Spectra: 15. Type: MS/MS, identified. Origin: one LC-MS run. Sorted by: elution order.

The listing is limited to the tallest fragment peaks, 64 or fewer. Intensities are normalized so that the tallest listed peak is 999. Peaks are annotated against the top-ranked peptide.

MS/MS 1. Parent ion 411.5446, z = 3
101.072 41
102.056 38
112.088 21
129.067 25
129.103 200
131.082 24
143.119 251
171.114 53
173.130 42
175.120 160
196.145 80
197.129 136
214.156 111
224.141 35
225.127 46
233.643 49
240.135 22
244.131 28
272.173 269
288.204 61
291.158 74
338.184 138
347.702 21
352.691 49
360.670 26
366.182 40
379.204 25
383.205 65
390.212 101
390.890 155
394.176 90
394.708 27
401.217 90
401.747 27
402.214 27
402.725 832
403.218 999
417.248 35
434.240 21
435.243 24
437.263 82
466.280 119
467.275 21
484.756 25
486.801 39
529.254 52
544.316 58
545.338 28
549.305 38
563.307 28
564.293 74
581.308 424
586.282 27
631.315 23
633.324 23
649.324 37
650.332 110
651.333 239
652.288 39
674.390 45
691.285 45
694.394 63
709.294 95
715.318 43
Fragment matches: 175.12 (y1), 390.21 (y4), 352.69 (y7(2+)), 529.25 (b4), 586.28 (b5), 715.32 (b6), 102.06 (imm E), 112.09 (imm R-NH3)
Leading candidate: RWADGEKGASR
How sure: strong
Error: +5.0 ppm
From protein: Riboflavin biosynthesis protein (DEACI_0963, A0A8S0WQC4)

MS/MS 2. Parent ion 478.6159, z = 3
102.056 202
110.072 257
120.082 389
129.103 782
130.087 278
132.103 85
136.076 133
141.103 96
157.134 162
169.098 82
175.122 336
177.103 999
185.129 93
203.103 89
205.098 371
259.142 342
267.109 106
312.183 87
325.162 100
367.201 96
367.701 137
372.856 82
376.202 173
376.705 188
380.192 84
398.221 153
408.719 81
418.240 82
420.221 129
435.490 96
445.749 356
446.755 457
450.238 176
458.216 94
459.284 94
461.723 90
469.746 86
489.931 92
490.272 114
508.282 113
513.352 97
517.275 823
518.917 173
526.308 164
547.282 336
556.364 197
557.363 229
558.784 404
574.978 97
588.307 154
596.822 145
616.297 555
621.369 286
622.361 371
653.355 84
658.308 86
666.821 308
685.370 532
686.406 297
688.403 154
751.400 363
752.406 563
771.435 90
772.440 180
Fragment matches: 175.12 (y1), 420.22 (y4), 517.28 (y5), 259.14 (y5(2+)), 588.31 (y6), 685.37 (y7), 596.82 (y11(2+)), 653.36 (y12(2+)), 508.28 (b4), 621.37 (b5), 459.28 (b8(2+)), 398.22 (y8-H2O(2+)), 490.27 (b4-H2O), 380.19 (internal LHE), 102.06 (imm E), 110.07 (imm H)
Leading candidate: KLHELKPAPGSTR
How sure: very strong
Error: +7.5 ppm
From protein: Large ribosomal subunit protein uL15 (rplO, A0A8S0X3J8)

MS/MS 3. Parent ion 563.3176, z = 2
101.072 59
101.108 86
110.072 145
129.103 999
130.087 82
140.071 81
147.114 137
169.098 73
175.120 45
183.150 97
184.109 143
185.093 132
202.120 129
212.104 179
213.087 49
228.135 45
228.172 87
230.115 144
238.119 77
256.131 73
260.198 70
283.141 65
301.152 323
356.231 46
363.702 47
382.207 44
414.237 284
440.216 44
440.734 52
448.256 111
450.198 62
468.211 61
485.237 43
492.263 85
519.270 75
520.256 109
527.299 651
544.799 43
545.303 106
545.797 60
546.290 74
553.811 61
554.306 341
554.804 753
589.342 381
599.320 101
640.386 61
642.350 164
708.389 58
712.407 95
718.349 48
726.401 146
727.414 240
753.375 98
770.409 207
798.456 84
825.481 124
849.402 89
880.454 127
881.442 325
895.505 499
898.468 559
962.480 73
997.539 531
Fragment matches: 147.11 (y1), 260.20 (y2), 589.34 (y5), 726.40 (y6), 363.70 (y6(2+)), 230.12 (b2), 301.15 (b3), 129.10 (y1-H2O), 130.09 (y1-NH3), 708.39 (y6-H2O), 212.10 (b2-H2O), 213.09 (b2-NH3), 283.14 (b3-H2O), 382.21 (b4-H2O), 519.27 (b5-H2O), 520.26 (b5-NH3), 718.35 (b7-NH3), 849.40 (b8-NH3), 962.48 (b9-NH3), 101.07 (a1), 202.12 (a2), 554.31 (precursor-H2O(2+)), 554.80 (precursor-NH3(2+)), 101.11 (imm K), 110.07 (imm H)
Leading candidate: QTAVHPTMLK
How sure: strong
Error: +17.2 ppm
From protein: Dihydroxy-acid dehydratase (ilvD, A0A8S0X768)
Probably mixed in: QTPASLPPASR (2+, m/z 562.81): 175.12 (y1), 485.24 (b5), 527.30 (y5), 640.39 (y6), 727.41 (y7), 798.46 (y8), 895.51 (y9)

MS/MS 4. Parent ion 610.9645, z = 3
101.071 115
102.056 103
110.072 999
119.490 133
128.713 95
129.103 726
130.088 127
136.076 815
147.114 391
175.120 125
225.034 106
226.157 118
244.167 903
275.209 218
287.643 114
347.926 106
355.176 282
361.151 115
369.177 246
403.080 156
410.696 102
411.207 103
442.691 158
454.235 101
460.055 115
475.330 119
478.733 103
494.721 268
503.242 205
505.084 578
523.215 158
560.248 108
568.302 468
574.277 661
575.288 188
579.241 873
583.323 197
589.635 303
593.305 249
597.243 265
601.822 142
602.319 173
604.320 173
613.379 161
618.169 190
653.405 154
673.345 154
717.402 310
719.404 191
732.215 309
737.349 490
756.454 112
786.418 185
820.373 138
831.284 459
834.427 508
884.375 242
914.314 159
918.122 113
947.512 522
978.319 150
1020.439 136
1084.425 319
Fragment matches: 147.11 (y1), 275.21 (y2), 475.33 (y4), 719.40 (y6), 834.43 (y7), 947.51 (y8), 503.24 (b4), 574.28 (b5), 287.64 (b5(2+)), 737.35 (b6), 369.18 (b6(2+)), 884.38 (b7), 442.69 (b7(2+)), 129.10 (y1-H2O), 130.09 (y1-NH3), 673.35 (b6-CH4SO), 589.64 (precursor-CH4SO(3+)), 101.07 (imm Q), 102.06 (imm E), 136.08 (imm Y)
Leading candidate: RQAM(+15.99)AYM(+15.99)LDEDTVKK
How sure: very strong
Error: +3.5 ppm
From protein: Large ribosomal subunit protein bL17 (rplQ, A0A8S0W6V1)

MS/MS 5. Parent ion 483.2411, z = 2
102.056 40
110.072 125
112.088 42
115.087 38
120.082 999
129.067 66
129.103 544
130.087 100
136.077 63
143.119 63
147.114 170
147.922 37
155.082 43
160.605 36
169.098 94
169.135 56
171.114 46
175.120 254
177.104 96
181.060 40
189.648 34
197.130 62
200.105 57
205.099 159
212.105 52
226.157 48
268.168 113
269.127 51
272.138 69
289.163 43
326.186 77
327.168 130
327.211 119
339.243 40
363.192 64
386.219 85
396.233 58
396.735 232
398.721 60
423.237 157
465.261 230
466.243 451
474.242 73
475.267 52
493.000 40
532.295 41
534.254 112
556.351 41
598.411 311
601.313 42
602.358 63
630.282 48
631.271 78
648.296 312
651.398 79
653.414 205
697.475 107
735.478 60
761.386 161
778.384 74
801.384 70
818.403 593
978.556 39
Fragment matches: 147.11 (y1), 363.19 (y3), 534.25 (y5), 648.30 (y6), 761.39 (y7), 818.40 (y8), 205.10 (b2), 129.10 (y1-H2O), 130.09 (y1-NH3), 630.28 (y6-H2O), 631.27 (y6-NH3), 801.38 (y8-NH3), 177.10 (a2), 474.24 (precursor-H2O(2+)), 102.06 (imm E), 120.08 (imm F)
Leading candidate: FGLNNGSEK
How sure: very strong
Error: +6.5 ppm
From protein: RNA polymerase sigma factor (DEACI_0181, A0A8S0X6Y0)

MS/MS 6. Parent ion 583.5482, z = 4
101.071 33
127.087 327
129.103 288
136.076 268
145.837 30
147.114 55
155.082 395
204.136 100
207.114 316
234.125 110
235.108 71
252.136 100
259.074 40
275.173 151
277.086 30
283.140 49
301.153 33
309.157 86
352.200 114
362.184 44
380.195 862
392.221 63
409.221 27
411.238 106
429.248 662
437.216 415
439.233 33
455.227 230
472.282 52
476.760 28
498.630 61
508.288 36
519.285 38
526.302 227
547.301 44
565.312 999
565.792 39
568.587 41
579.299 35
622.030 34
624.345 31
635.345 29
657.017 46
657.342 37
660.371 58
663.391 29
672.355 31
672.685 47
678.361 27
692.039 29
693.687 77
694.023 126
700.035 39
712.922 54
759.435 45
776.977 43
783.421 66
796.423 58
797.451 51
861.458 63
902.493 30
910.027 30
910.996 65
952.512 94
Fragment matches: 147.11 (y1), 796.42 (y6), 952.51 (y8), 476.76 (y8(2+)), 861.46 (y15(2+)), 911.00 (y16(2+)), 235.11 (b2), 129.10 (y1-H2O), 275.17 (y4-NH3(2+)), 663.39 (y5-H2O), 207.11 (a2), 101.07 (imm Q), 136.08 (imm Y)
Leading candidate: AYEM(+15.99)VEEAKQALGVDDKKYK
How sure: strong
Error: +7.4 ppm
From protein: CRISPR type III-B/RAMP module-associated protein Cmr5 (DEACI_0429, A0A8S0WHN3)

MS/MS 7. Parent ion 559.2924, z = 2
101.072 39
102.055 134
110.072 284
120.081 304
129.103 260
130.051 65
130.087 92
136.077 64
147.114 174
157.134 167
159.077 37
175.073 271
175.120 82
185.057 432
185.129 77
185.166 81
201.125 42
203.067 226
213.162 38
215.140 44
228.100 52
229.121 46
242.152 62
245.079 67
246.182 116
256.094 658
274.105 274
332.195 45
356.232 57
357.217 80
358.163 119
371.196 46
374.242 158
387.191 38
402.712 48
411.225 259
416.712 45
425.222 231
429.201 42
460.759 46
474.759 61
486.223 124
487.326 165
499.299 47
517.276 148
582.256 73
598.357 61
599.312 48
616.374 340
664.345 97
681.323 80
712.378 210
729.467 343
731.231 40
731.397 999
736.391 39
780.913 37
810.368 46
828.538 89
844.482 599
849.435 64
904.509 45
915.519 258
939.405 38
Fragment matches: 147.11 (y1), 246.18 (y2), 374.24 (y3), 487.33 (y4), 616.37 (y5), 731.40 (y6), 844.48 (y7), 915.52 (y8), 203.07 (b2), 274.11 (b3), 387.19 (b4), 129.10 (y1-H2O), 130.09 (y1-NH3), 356.23 (y3-H2O), 357.22 (y3-NH3), 598.36 (y5-H2O), 185.06 (b2-H2O), 256.09 (b3-H2O), 175.07 (a2), 159.08 (internal SA), 201.13 (internal LD-CO), 229.12 (internal LD), 242.15 (internal IQ), 245.08 (internal DE), 358.16 (internal LDE), 371.20 (internal EIQ), 429.20 (internal ALDE), 486.22 (internal DEIQ), 101.07 (imm Q), 102.06 (imm E)
Leading candidate: DSALDEIQVK
How sure: very strong
Error: +3.6 ppm
From protein: FlaG protein (DEACI_2062, A0A8S0XD64)
Probably mixed in: ALREAGNHVISILGAR (3+, m/z 559.66): 175.12 (y1), 185.13 (b2), 712.38 (b7), 729.47 (y7), 828.54 (y8), 849.44 (b8)

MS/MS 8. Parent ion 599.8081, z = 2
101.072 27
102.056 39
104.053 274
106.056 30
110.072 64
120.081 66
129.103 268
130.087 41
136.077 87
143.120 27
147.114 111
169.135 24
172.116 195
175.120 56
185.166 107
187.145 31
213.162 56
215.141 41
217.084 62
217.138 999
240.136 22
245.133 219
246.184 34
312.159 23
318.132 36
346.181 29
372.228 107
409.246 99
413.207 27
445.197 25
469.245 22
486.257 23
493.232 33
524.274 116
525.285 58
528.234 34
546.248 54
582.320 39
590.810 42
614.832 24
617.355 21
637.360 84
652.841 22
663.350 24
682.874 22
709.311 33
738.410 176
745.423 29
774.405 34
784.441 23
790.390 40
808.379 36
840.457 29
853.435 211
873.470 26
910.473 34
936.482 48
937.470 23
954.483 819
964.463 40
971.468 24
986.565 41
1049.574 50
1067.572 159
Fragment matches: 147.11 (y1), 246.18 (y2), 409.25 (y3), 524.27 (y4), 637.36 (y5), 738.41 (y6), 853.44 (y7), 954.48 (y8), 1067.57 (y9), 245.13 (b2), 346.18 (b3), 129.10 (y1-H2O), 130.09 (y1-NH3), 936.48 (y8-H2O), 525.29 (y9-H2O(2+)), 217.14 (a2), 187.15 (internal LT-CO), 215.14 (internal LT), 217.08 (internal TD), 318.13 (internal TDT), 445.20 (internal DTID), 493.23 (internal TIDY), 104.05 (imm M), 136.08 (imm Y)
Leading candidate: MLTDTIDYVK
How sure: very strong
Error: +5.4 ppm
From protein: Acyl-CoA dehydrogenase/oxidase C-terminal (DEACI_1946, A0A8S0WFR7)

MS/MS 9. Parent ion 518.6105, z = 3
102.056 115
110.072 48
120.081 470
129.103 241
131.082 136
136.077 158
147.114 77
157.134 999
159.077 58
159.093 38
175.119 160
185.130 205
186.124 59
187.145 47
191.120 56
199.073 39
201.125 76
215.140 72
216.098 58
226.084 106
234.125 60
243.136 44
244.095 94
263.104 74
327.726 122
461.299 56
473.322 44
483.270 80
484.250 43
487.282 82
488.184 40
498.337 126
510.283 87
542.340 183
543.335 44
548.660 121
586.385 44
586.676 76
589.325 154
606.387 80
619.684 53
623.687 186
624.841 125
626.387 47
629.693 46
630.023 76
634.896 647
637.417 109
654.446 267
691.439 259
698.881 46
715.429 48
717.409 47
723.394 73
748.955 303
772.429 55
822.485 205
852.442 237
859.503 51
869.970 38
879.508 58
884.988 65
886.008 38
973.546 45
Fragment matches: 175.12 (y1), 473.32 (y4), 859.50 (y8), 973.55 (y9), 487.28 (y9(2+)), 589.33 (y11(2+)), 624.84 (y12(2+)), 159.08 (b2), 131.08 (a2), 102.06 (imm E), 120.08 (imm F)
Leading candidate: SAFAGFNGSELGKLR
How sure: very strong
Error: +6.4 ppm
From protein: ATP-dependent helicase/nuclease subunit A (addA, A0A8S0XXK1)

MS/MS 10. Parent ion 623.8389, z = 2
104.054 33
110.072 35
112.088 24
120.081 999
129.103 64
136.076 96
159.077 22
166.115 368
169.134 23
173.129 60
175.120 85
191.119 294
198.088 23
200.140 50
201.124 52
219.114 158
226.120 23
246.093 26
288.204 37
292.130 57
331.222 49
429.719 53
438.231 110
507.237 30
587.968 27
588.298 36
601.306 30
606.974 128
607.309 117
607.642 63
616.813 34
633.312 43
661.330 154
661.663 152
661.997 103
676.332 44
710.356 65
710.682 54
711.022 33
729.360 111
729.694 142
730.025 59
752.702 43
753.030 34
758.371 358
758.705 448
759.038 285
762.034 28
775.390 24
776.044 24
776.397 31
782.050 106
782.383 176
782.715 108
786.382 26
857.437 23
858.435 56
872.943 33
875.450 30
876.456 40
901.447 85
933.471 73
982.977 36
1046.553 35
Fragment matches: 175.12 (y1), 288.20 (y2), 676.33 (y6), 775.39 (y7), 876.46 (y8), 933.47 (y9), 1046.55 (y10), 201.12 (b2), 758.37 (y7-NH3), 858.44 (y8-H2O), 429.72 (y8-H2O(2+)), 173.13 (a2), 112.09 (imm R-NH3)
Leading candidate: SLLGTVTDGDIR
How sure: strong
Error: +5.4 ppm
From protein: Mannose-1-phosphate guanyltransferase (DEACI_2049, A0A8S0WA67)

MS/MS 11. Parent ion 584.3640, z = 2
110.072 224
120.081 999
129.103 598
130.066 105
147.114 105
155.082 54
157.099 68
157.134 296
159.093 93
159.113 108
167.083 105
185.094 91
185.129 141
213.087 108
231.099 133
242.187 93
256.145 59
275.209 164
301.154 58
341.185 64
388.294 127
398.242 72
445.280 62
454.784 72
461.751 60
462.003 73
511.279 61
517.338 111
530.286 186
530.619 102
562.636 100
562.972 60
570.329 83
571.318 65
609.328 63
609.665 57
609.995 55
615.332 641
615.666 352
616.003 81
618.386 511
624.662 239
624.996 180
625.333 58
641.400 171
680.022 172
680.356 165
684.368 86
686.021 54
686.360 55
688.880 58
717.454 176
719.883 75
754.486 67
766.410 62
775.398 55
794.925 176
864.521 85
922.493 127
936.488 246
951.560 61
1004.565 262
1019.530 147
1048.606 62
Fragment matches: 147.11 (y1), 641.40 (y6), 754.49 (y7), 301.15 (b3), 129.10 (y1-H2O), 1004.57 (b10-NH3), 159.11 (a2)
Leading candidate: SVNLLPNVLAK
How sure: strong
Error: +9.5 ppm
From protein: D-alanine aminotransferase (DEACI_1381, A0A8S0VWN3)

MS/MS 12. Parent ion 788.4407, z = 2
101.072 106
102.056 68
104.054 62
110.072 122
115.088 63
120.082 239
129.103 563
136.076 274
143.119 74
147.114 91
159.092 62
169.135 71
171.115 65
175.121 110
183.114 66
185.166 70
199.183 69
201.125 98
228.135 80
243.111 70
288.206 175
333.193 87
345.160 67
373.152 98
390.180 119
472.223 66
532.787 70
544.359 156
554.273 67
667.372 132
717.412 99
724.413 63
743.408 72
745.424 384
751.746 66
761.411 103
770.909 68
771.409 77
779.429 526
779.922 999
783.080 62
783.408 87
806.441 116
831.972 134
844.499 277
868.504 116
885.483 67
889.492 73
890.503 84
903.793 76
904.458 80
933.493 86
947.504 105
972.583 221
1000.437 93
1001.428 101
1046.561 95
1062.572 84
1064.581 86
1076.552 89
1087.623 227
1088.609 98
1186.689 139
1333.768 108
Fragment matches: 175.12 (y1), 333.19 (y3), 745.42 (y7), 844.50 (y8), 972.58 (y9), 1087.62 (y10), 1186.69 (y11), 1333.77 (y12), 667.37 (y12(2+)), 724.41 (y13(2+)), 243.11 (b2), 390.18 (b3), 373.15 (b3-NH3), 472.22 (b4-NH3), 101.07 (a1), 779.43 (precursor-H2O(2+)), 779.92 (precursor-NH3(2+)), 102.06 (imm E), 120.08 (imm F)
Leading candidate: QNFVDKVGELLTGR
How sure: strong
Error: +16.0 ppm
From protein: Signal recognition particle receptor FtsY (ftsY, A0A8S0X0R1)

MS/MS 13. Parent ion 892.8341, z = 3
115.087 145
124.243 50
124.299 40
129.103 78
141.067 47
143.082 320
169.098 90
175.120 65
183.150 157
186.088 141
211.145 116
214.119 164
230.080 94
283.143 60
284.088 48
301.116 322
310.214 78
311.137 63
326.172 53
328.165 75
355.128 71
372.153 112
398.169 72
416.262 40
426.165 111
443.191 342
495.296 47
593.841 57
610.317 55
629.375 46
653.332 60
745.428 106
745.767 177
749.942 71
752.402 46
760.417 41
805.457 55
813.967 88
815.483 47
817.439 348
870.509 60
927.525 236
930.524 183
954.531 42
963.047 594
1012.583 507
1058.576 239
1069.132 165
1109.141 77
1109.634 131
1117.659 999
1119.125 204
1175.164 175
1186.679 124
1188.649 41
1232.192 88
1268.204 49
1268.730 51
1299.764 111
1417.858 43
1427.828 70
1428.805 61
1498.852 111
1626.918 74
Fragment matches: 175.12 (y1), 416.26 (y3), 629.38 (y5), 760.42 (y6), 817.44 (y7), 930.52 (y8), 1058.58 (y9), 1186.68 (y10), 593.84 (y10(2+)), 1299.76 (y11), 1427.83 (y12), 1498.85 (y13), 749.94 (y13(2+)), 1626.92 (y14), 813.97 (y14(2+)), 870.51 (y15(2+)), 927.53 (y16(2+)), 963.05 (y17(2+)), 1012.58 (y18(2+)), 1069.13 (y19(2+)), 1117.66 (y20(2+)), 1175.16 (y21(2+)), 1232.19 (y22(2+)), 143.08 (b2), 214.12 (b3), 328.17 (b4), 443.19 (b5), 653.33 (b7), 752.40 (b8), 805.46 (y14-NH3(2+)), 954.53 (y17-NH3(2+)), 1109.14 (y20-NH3(2+)), 311.14 (b4-NH3), 426.17 (b5-NH3), 115.09 (a2), 183.15 (internal PI-CO), 186.09 (internal AN), 211.15 (internal PI), 230.08 (internal ND), 301.12 (internal AND), 310.21 (internal PIV), 326.17 (internal DPI), 372.15 (internal AAND), 398.17 (internal ANDP), 495.30 (internal PIVAN), 1109.63 (y20-NH3(2+) isotope)
Leading candidate: AAANDPIVANIQAQLKQIGMNVQLR
How sure: very strong
Error: +9.8 ppm
From protein: Periplasmic oligopeptide-binding protein (DEACI_1014, A0A8S0WWL1)

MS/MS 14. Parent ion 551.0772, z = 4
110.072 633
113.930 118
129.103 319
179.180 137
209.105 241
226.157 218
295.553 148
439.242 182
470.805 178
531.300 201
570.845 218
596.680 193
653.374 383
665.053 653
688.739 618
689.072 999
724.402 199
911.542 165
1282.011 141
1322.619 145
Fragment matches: 470.81 (y9(2+)), 570.85 (y11(2+)), 688.74 (y20(3+)), 209.11 (b2), 439.24 (b8(2+)), 531.30 (b10(2+)), 653.37 (b19(3+)), 129.10 (y1-H2O), 226.16 (y2-H2O), 110.07 (imm H), 689.07 (y20(3+) isotope)
Leading candidate: HALERGVNALAEAVRVTLGPK
How sure: strong
Error: +16.2 ppm
From protein: Chaperonin GroEL (groEL, A0A8S0XW11)

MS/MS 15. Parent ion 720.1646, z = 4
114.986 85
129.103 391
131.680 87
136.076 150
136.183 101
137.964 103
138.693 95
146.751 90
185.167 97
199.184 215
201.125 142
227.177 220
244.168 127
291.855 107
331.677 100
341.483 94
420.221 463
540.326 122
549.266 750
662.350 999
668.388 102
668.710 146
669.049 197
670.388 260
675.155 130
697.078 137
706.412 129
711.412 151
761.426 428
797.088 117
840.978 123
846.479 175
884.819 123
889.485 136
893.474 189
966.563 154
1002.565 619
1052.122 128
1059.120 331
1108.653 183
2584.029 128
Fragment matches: 420.22 (y4), 549.27 (y5), 662.35 (y6), 331.68 (y6(2+)), 761.43 (y7), 227.18 (b2), 670.39 (b6), 966.56 (b9), 540.33 (b10(2+)), 1002.57 (b18(2+)), 668.71 (b18(3+)), 1059.12 (b19(2+)), 706.41 (b19(3+)), 1108.65 (b20(2+)), 199.18 (a2), 669.05 (b18(3+) isotope)
Leading candidate: ILAEKDPAKLPWKELGVDIVIESTGR
How sure: strong
Error: +9.8 ppm
From protein: Glyceraldehyde-3-phosphate dehydrogenase (DEACI_2591, A0A8S0X5T8)

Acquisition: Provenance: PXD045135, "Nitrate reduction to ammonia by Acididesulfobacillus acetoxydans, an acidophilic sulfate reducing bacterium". The sample under study is from Acididesulfobacillus acetoxydans. The protease here was trypsin. Which instrument and fragmentation? Orbitrap Exploris 480 and HCD.